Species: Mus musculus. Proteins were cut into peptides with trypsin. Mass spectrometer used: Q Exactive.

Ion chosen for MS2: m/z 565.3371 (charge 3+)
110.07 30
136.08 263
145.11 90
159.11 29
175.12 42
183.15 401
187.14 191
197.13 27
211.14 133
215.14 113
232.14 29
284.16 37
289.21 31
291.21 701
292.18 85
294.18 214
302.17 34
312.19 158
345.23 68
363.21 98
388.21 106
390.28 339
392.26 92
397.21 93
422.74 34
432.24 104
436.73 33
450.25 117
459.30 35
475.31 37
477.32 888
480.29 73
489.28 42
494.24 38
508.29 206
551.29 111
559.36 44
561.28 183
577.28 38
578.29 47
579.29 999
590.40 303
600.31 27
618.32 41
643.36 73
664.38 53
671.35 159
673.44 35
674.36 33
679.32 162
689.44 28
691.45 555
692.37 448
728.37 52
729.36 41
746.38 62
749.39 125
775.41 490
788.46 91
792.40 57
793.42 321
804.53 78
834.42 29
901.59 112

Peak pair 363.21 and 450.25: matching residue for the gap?
Between the peaks lies a gap of 87.04, matching serine (S), for which the residue mass is 87.03.

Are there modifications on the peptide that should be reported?
Yes, namely an iTRAQ 4-plex tag on the N-terminus and an iTRAQ 4-plex tag on K13.

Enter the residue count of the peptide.
Its length is 13 residues.

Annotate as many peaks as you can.
291.21 (y1); 390.28 (y2); 477.32 (y3); 590.40 (y4); 691.45 (y5); 804.53 (y6); 901.59 (y7); 292.18 (b1); 363.21 (b2); 450.25 (b3); 579.29 (b4); 692.37 (b5); 793.42 (b6); 459.30 (y3-H2O); 673.44 (y5-H2O); 432.24 (b3-H2O); 561.28 (b4-H2O); 674.36 (b5-H2O); 775.41 (b6-H2O); 551.29 (a4); 664.38 (a5); 183.15 (PI-CO internal); 187.14 (IT-CO internal); 197.13 (IT-H2O internal); 211.14 (PI internal); 215.14 (IT internal); 284.16 (TIS-H2O internal); 294.18 (ITP-H2O internal); 302.17 (TIS internal); 312.19 (ITP internal); 145.11 (cleaved tag)

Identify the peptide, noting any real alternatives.
[iTRAQ4plex]-FASEITPITISVK[iTRAQ4plex] (prob. 99%)

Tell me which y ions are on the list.
y1, y2, y3, y4, y5, y6 and y7.

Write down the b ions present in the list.
b1, b2, b3, b4, b5 and b6.